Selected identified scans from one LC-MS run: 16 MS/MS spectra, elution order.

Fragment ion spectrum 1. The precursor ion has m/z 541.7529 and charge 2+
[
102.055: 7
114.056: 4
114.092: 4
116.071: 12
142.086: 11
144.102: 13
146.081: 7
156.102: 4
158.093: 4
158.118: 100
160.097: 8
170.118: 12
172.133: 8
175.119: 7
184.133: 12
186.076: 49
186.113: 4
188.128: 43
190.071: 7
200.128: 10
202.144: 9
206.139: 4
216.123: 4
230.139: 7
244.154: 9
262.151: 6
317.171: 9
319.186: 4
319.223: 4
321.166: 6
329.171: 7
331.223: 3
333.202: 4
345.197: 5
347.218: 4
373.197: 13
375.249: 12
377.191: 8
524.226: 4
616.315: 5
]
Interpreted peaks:
* 175.119 = y1
* 262.151 = y2
* 345.197 = b1
* 158.093 = y1-NH3
* 102.055 = E immonium
Candidate: [+229.1629]-DMSEESR
Certainty: 0.90
Alternative assignments: n/a

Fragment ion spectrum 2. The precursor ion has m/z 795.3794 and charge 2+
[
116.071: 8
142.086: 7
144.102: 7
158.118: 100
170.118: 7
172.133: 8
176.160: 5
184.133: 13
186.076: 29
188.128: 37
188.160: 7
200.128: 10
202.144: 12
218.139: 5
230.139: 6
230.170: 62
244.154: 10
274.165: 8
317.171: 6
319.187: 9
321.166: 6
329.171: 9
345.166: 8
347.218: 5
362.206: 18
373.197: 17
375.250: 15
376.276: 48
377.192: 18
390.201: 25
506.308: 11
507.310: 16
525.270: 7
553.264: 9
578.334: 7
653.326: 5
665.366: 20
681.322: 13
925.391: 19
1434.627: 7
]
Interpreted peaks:
* 376.276 = y1
* 578.334 = y3
* 665.366 = y4
* 390.201 = b1
* 553.264 = b2
* 681.322 = b3
* 925.391 = b5
* 362.206 = a1
* 525.270 = a2
* 653.326 = a3
* 230.170 = intact tag
Candidate: [+229.1629]-C[+57.0215]YQEDSSDK[+229.1629]
Certainty: 0.99
Alternative assignments: n/a

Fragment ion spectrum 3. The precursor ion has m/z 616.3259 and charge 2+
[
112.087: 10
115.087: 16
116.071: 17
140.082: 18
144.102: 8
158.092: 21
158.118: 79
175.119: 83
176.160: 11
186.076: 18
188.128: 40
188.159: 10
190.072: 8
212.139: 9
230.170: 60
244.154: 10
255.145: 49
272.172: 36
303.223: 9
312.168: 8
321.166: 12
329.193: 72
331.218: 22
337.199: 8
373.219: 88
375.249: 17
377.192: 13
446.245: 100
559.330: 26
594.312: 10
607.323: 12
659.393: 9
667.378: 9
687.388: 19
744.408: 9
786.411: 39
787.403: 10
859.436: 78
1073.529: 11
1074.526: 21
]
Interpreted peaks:
* 175.119 = y1
* 272.172 = y2
* 373.219 = y3
* 786.411 = y7
* 331.218 = b1
* 446.245 = b2
* 559.330 = b3
* 687.388 = b4
* 744.408 = b5
* 859.436 = b6
* 158.092 = y1-NH3
* 255.145 = y2-NH3
* 303.223 = a1
* 659.393 = a4
* 607.323 = p-H2O 2+
* 112.087 = R-NH3 immonium
* 230.170 = intact tag
Candidate: [+229.1629]-TDLQGDTPR
Certainty: 0.99
Alternative assignments: n/a

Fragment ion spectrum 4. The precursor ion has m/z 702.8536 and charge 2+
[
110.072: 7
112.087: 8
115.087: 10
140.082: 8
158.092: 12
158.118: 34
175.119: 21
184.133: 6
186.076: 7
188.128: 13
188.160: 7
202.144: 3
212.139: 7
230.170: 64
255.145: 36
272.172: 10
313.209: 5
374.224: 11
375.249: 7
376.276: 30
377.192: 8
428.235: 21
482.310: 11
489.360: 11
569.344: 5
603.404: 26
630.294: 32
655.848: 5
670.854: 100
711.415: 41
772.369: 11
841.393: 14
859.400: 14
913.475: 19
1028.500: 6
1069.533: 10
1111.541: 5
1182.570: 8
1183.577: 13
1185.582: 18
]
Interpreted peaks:
* 175.119 = y1
* 272.172 = y2
* 482.310 = y4
* 569.344 = y5
* 711.415 = y7
* 913.475 = y9
* 1028.500 = y10
* 158.092 = y1-NH3
* 255.145 = y2-NH3
* 428.235 = b2-CH4SO
* 630.294 = b4-CH4SO
* 772.369 = b6-CH4SO
* 859.400 = b7-CH4SO
* 1069.533 = b9-CH4SO
* 670.854 = p-CH4SO 2+
* 112.087 = R-NH3 immonium
* 230.170 = intact tag
Candidate: [+229.1629]-M[+15.9949]DSDAASPLPR
Certainty: 0.99
Alternative assignments: n/a

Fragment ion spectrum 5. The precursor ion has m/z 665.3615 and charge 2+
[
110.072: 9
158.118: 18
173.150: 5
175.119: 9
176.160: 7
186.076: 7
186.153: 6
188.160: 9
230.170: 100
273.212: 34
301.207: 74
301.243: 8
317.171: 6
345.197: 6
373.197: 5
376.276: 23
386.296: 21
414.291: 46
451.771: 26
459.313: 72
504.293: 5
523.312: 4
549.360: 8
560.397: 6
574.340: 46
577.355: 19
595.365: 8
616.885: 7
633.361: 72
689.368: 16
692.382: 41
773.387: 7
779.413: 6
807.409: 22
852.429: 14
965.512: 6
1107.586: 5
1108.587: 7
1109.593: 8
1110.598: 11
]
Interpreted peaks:
* 376.276 = y1
* 523.312 = y2
* 577.355 = b3
* 692.382 = b4
* 807.409 = b5
* 459.313 = y2-CH4SO
* 574.340 = y3-CH4SO
* 689.368 = y4-CH4SO
* 549.360 = a3
* 779.413 = a5
* 633.361 = p-CH4SO 2+
* 230.170 = intact tag
Candidate: [+229.1629]-LFSDDM[+15.9949]K[+229.1629]
Certainty: 0.90
Alternative assignments: n/a

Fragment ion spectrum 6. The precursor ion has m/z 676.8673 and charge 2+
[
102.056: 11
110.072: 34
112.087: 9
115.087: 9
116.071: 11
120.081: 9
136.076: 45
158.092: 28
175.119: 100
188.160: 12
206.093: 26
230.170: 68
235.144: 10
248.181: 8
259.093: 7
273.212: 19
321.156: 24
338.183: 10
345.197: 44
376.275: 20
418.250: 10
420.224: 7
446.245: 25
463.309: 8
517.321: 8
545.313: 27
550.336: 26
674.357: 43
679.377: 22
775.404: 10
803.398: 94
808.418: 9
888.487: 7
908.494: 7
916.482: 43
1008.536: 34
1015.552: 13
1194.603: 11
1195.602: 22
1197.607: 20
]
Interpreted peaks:
* 175.119 = y1
* 338.183 = y2
* 550.336 = y4
* 679.377 = y5
* 808.418 = y6
* 1008.536 = y8
* 345.197 = b1
* 446.245 = b2
* 545.313 = b3
* 674.357 = b4
* 803.398 = b5
* 916.482 = b6
* 1015.552 = b7
* 158.092 = y1-NH3
* 321.156 = y2-NH3
* 420.224 = y3-NH3
* 418.250 = a2
* 517.321 = a3
* 775.404 = a5
* 888.487 = a6
* 259.093 = internal EE
* 102.056 = E immonium
* 112.087 = R-NH3 immonium
* 136.076 = Y immonium
* 230.170 = intact tag
Candidate: [+229.1629]-DTVEEIVYR
Certainty: 0.99
Alternative assignments: n/a

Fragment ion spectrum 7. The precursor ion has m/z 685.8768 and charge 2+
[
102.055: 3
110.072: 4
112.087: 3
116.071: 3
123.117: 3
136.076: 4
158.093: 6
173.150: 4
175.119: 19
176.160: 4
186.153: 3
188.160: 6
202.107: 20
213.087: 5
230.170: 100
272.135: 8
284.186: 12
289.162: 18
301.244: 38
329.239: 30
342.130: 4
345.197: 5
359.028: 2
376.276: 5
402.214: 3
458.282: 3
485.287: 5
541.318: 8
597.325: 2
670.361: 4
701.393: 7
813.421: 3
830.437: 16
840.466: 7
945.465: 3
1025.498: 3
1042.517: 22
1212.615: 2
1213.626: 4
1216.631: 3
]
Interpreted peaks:
* 175.119 = y1
* 289.162 = y2
* 701.393 = y6
* 830.437 = y7
* 945.465 = y8
* 1042.517 = y9
* 329.239 = b1
* 541.318 = b3
* 670.361 = b4
* 840.466 = b6
* 158.093 = y1-NH3
* 272.135 = y2-NH3
* 1025.498 = y9-NH3
* 301.244 = a1
* 213.087 = internal PD
* 342.130 = internal PDE
* 102.055 = E immonium
* 112.087 = R-NH3 immonium
* 230.170 = intact tag
Candidate: [+229.1629]-VPDELGLENR
Certainty: 0.99
Alternative assignments: n/a

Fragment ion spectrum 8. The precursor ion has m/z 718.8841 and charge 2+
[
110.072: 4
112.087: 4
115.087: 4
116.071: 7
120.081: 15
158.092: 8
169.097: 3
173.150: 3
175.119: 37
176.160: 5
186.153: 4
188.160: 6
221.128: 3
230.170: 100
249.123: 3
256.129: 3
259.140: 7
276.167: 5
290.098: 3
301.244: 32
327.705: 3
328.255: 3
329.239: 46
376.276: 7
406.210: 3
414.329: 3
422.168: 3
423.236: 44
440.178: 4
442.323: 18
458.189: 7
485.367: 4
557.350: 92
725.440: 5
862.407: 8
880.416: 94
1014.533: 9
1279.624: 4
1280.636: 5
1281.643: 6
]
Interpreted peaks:
* 175.119 = y1
* 276.167 = y2
* 423.236 = y3
* 880.416 = y8
* 329.239 = b1
* 442.323 = b2
* 557.350 = b3
* 725.440 = b5
* 1014.533 = b8
* 158.092 = y1-NH3
* 259.140 = y2-NH3
* 406.210 = y3-NH3
* 862.407 = y8-H2O
* 301.244 = a1
* 414.329 = a2
* 169.097 = internal PA
* 221.128 = internal FT-CO
* 249.123 = internal FT
* 256.129 = internal PAS
* 290.098 = internal SSD
* 458.189 = internal PASSD
* 112.087 = R-NH3 immonium
* 120.081 = F immonium
* 230.170 = intact tag
Candidate: [+229.1629]-VLDPASSDFTR
Certainty: 0.99
Alternative assignments: n/a

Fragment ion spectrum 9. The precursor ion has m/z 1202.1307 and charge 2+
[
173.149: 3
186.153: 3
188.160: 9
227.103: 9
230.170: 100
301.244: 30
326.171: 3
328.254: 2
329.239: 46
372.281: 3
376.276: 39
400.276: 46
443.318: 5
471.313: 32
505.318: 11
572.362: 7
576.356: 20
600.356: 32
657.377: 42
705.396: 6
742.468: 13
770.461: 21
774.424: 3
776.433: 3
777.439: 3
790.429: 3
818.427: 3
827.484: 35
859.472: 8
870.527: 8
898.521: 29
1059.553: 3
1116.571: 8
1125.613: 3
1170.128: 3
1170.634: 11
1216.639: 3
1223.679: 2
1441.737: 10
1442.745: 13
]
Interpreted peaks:
* 376.276 = y1
* 505.318 = y2
* 576.356 = y3
* 705.396 = y4
* 776.433 = y5
* 329.239 = b1
* 400.276 = b2
* 471.313 = b3
* 600.356 = b4
* 657.377 = b5
* 770.461 = b6
* 827.484 = b7
* 898.521 = b8
* 1223.679 = b11
* 859.472 = y6-CH4SO
* 1059.553 = y8-CH4SO
* 1116.571 = y9-CH4SO
* 1441.737 = y12-CH4SO
* 301.244 = a1
* 372.281 = a2
* 443.318 = a3
* 572.362 = a4
* 742.468 = a6
* 870.527 = a8
* 1170.128 = p-CH4SO 2+
* 227.103 = internal PE
* 326.171 = internal PEV
* 230.170 = intact tag
* 1442.745 = y12-CH4SO isotope
Candidate: [+229.1629]-VAAEGLGAPEVGAEM[+15.9949]AEAEK[+229.1629]
Certainty: 0.99
Alternative assignments: n/a

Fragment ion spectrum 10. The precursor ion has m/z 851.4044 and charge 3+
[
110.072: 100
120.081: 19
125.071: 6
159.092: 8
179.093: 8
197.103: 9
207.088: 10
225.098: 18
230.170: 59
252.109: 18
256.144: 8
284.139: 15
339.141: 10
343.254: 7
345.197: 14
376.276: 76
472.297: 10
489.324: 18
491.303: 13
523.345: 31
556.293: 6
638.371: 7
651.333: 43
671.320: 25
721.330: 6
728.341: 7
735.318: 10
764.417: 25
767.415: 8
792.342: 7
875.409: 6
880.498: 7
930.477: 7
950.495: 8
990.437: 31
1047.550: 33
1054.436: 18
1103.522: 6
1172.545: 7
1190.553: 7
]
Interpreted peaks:
* 376.276 = y1
* 491.303 = y2
* 651.333 = y3
* 764.417 = y4
* 950.495 = y5
* 1047.550 = y6
* 345.197 = b1
* 735.318 = b4
* 792.342 = b5
* 1054.436 = b7
* 556.293 = b3-CH4SO
* 671.320 = b4-CH4SO
* 728.341 = b5-CH4SO
* 875.409 = b6-CH4SO
* 990.437 = b7-CH4SO
* 1103.522 = b8-CH4SO
* 1190.553 = b9-CH4SO
* 197.103 = internal SH-CO
* 207.088 = internal SH-H2O
* 225.098 = internal SH
* 252.109 = internal HN
* 256.144 = internal PW-CO
* 284.139 = internal PW
* 339.141 = internal SHN
* 110.072 = H immonium
* 120.081 = F immonium
* 159.092 = W immonium
* 230.170 = intact tag
Candidate: [+229.1629]-DM[+15.9949]QDGFDISHNPWIC[+57.0215]DK[+229.1629]
Certainty: 0.99
Alternative assignments: n/a

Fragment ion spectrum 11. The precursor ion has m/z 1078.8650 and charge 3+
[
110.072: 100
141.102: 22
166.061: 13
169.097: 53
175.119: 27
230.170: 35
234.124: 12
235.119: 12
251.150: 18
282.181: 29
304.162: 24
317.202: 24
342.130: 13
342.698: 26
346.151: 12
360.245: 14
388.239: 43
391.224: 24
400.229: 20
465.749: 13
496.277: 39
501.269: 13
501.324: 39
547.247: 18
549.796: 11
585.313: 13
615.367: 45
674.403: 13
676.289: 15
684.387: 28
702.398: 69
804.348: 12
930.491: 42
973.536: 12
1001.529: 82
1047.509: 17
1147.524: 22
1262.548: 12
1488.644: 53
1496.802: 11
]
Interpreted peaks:
* 175.119 = y1
* 304.162 = y2
* 547.247 = y4
* 676.289 = y5
* 1147.524 = y9
* 1262.548 = y10
* 1488.644 = y12
* 317.202 = b1
* 388.239 = b2
* 501.324 = b3
* 615.367 = b4
* 702.398 = b5
* 930.491 = b7
* 1001.529 = b8
* 1496.802 = b13
* 804.348 = y13-H2O 2+
* 684.387 = b5-H2O
* 360.245 = a2
* 674.403 = a5
* 973.536 = a8
* 141.102 = internal AP-CO
* 169.097 = internal AP
* 235.119 = internal HP
* 251.150 = internal IH
* 282.181 = internal PAL
* 342.130 = internal PED
* 496.277 = internal PALVD
* 110.072 = H immonium
* 230.170 = intact tag
Candidate: [+229.1629]-SAINSPMAPALVDIHPEDTQLEENEER
Certainty: 0.99
Alternative assignments: n/a

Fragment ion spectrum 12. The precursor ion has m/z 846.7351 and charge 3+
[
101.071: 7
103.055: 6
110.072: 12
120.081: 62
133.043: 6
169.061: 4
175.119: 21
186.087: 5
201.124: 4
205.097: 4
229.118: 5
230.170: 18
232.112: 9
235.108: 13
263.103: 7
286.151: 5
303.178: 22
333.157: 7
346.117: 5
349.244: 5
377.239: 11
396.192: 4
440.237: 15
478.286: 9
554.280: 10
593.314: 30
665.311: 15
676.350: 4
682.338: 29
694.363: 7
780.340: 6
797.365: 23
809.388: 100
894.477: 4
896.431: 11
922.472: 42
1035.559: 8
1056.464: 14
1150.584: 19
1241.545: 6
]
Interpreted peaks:
* 175.119 = y1
* 303.178 = y2
* 440.237 = y3
* 554.280 = y4
* 682.338 = y5
* 797.365 = y6
* 896.431 = y7
* 1056.464 = y8
* 1241.545 = y10
* 377.239 = b1
* 478.286 = b2
* 593.314 = b3
* 694.363 = b4
* 809.388 = b5
* 922.472 = b6
* 1035.559 = b7
* 1150.584 = b8
* 286.151 = y2-NH3
* 665.311 = y5-NH3
* 333.157 = y5-NH3 2+
* 780.340 = y6-NH3
* 676.350 = b4-H2O
* 349.244 = a1
* 894.477 = a6
* 186.087 = internal GQ
* 201.124 = internal DL-CO
* 205.097 = internal FG
* 229.118 = internal DL
* 235.108 = internal DF-CO
* 263.103 = internal DF
* 346.117 = internal GQC[+57.0215]
* 101.071 = Q immonium
* 110.072 = H immonium
* 120.081 = F immonium
* 133.043 = C(cam) immonium
* 230.170 = intact tag
Candidate: [+229.1629]-FTDTDLLDFGQC[+57.0215]VDQNHQR
Certainty: 0.99
Alternative assignments: n/a

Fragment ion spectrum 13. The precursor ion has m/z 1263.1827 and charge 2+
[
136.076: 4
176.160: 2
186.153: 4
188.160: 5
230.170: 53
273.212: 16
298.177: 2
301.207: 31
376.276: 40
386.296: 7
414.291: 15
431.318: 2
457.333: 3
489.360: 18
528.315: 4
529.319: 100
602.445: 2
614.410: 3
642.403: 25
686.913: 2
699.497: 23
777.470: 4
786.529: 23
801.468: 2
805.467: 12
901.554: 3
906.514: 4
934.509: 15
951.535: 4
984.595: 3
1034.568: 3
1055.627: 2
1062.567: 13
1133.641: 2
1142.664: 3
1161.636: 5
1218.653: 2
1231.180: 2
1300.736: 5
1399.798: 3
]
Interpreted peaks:
* 376.276 = y1
* 489.360 = y2
* 602.445 = y3
* 699.497 = y4
* 786.529 = y5
* 901.554 = y6
* 301.207 = b1
* 414.291 = b2
* 529.319 = b3
* 642.403 = b4
* 805.467 = b5
* 934.509 = b6
* 1062.567 = b7
* 1161.636 = b8
* 1218.653 = b9
* 984.595 = y7-CH4SO
* 1055.627 = y8-CH4SO
* 1142.664 = y9-CH4SO
* 1300.736 = y11-CH4SO
* 1399.798 = y12-CH4SO
* 273.212 = a1
* 386.296 = a2
* 614.410 = a4
* 777.470 = a5
* 906.514 = a6
* 1034.568 = a7
* 1133.641 = a8
* 1231.180 = p-CH4SO 2+
* 298.177 = internal SPL
* 136.076 = Y immonium
* 230.170 = intact tag
Candidate: [+229.1629]-AIDIYEQVGTSAM[+15.9949]DSPLLK[+229.1629]
Certainty: 0.99
Alternative assignments: n/a

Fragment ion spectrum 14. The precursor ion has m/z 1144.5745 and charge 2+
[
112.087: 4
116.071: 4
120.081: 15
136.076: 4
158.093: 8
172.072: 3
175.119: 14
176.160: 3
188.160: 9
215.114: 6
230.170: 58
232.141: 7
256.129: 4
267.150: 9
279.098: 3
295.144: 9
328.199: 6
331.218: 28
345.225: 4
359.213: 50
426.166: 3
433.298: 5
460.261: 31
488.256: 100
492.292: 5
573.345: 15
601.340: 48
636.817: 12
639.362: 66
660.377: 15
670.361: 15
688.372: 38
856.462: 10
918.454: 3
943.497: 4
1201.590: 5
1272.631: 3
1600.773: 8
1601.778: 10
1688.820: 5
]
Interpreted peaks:
* 175.119 = y1
* 232.141 = y2
* 345.225 = y3
* 492.292 = y4
* 639.362 = y5
* 1600.773 = y15
* 359.213 = b1
* 488.256 = b2
* 601.340 = b3
* 688.372 = b4
* 856.462 = b6
* 943.497 = b7
* 1201.590 = b10
* 1272.631 = b11
* 158.093 = y1-NH3
* 215.114 = y2-NH3
* 328.199 = y3-NH3
* 670.361 = b4-H2O
* 331.218 = a1
* 460.261 = a2
* 573.345 = a3
* 660.377 = a4
* 172.072 = internal GN
* 256.129 = internal SPA
* 267.150 = internal FF-CO
* 279.098 = internal YD
* 295.144 = internal FF
* 426.166 = internal YDF
* 112.087 = R-NH3 immonium
* 120.081 = F immonium
* 136.076 = Y immonium
* 230.170 = intact tag
* 1601.778 = y15 isotope
Candidate: [+229.1629]-EELSPASSGNAVYDFFIGR
Certainty: 0.99
Alternative assignments: n/a

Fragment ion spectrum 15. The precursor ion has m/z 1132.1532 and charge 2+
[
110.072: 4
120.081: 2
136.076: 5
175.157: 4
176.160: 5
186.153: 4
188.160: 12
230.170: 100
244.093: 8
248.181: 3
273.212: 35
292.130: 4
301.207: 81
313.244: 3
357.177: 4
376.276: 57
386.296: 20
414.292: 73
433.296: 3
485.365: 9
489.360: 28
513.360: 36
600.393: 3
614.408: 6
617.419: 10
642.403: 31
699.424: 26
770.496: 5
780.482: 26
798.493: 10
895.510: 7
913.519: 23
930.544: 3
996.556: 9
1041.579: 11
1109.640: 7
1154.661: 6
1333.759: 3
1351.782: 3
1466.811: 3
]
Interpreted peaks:
* 376.276 = y1
* 489.360 = y2
* 617.419 = y3
* 780.482 = y4
* 895.510 = y5
* 996.556 = y6
* 1109.640 = y7
* 301.207 = b1
* 414.292 = b2
* 513.360 = b3
* 642.403 = b4
* 699.424 = b5
* 798.493 = b6
* 913.519 = b7
* 1041.579 = b8
* 1154.661 = b9
* 600.393 = y3-NH3
* 1333.759 = y9-NH3
* 273.212 = a1
* 386.296 = a2
* 485.365 = a3
* 614.408 = a4
* 770.496 = a6
* 244.093 = internal DQ
* 292.130 = internal YQ
* 357.177 = internal DQL
* 136.076 = Y immonium
* 230.170 = intact tag
Candidate: [+229.1629]-ALVEGVDQLLTDYQIK[+229.1629]
Certainty: 0.99
Alternative assignments: n/a

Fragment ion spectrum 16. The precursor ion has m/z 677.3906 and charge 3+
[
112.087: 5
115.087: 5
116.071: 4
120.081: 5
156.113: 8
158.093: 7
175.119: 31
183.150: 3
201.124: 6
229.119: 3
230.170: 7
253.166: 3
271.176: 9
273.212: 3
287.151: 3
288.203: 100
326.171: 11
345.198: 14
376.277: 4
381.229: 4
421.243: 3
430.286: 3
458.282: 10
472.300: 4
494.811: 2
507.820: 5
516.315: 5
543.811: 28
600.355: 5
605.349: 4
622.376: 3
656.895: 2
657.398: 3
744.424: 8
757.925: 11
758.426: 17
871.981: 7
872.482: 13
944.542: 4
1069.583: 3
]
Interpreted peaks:
* 175.119 = y1
* 288.203 = y2
* 516.315 = y4
* 944.542 = y8
* 345.198 = b1
* 458.282 = b2
* 605.349 = b3
* 381.229 = b4 2+
* 543.811 = b7 2+
* 600.355 = b8 2+
* 656.895 = b9 2+
* 757.925 = b11 2+
* 871.981 = b13 2+
* 158.093 = y1-NH3
* 271.176 = y2-NH3
* 744.424 = b4-NH3
* 421.243 = b5-NH3 2+
* 1069.583 = b7-NH3
* 430.286 = a2
* 201.124 = internal LS
* 229.119 = internal LD
* 326.171 = internal PLD
* 112.087 = R-NH3 immonium
* 120.081 = F immonium
* 230.170 = intact tag
* 657.398 = b9 2+ isotope
* 758.426 = b11 2+ isotope
* 872.482 = b13 2+ isotope
Candidate: [+229.1629]-DIFRPLDILSDLDLR
Certainty: 0.99
Alternative assignments: n/a

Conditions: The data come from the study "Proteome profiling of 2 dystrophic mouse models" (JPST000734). The sample was taken from Mus musculus. Conditions of this sample: strain: C57BL/6 background; material: tibialis anterior muscle; health: mixed: healthy and Duchenne muscular dystrophy models; time: 80 weeks of age; multiplexed genotypes: wild type, mdx, mdx52 (3 mice each); fraction: IEF fraction 20. Digestion: trypsin. The mass spectrometer used was Q Exactive, with HCD as the fragmentation method.